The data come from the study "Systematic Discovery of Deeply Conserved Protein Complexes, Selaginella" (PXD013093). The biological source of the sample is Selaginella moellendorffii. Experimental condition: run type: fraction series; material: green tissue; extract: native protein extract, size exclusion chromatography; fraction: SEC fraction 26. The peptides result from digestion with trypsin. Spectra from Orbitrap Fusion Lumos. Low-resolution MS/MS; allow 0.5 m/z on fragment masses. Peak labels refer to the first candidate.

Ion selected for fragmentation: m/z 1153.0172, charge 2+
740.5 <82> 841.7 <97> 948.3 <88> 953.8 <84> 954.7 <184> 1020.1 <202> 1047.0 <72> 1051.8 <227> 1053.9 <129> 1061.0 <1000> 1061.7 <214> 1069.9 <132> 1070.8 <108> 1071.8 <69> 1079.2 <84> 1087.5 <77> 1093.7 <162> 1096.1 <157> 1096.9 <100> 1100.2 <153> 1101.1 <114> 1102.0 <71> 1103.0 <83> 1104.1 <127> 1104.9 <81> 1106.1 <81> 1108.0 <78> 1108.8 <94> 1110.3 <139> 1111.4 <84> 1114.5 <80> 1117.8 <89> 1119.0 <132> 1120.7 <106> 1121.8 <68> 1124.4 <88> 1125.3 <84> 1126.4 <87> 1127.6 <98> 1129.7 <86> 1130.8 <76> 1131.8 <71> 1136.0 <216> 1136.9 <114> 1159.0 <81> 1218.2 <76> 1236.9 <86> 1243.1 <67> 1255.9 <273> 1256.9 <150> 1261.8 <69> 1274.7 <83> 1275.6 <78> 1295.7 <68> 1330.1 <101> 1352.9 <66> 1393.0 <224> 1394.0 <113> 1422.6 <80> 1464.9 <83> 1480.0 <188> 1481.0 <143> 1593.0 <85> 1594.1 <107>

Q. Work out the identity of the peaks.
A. 740.5 y5, 841.7 y6, 954.7 y7, 1051.8 y8-H2O or y17-H2O^2, 1069.9 y8, 1070.8 y8 M+1, 1236.9 b11, 1255.9 y9, 1256.9 y9 M+1, 1393.0 y10, 1394.0 y10 M+1, 1464.9 b13, 1480.0 y11, 1481.0 y11 M+1, 1593.0 y12

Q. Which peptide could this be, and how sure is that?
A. NAPEADDLSHWDLTYWSER
Conf.: almost certain

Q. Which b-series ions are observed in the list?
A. b11 and b13.

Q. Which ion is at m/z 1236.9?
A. m/z 1236.9 = b11; the first 11 residues (NAPEADDLSHW), charge 1+.

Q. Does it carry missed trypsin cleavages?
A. Count: 0.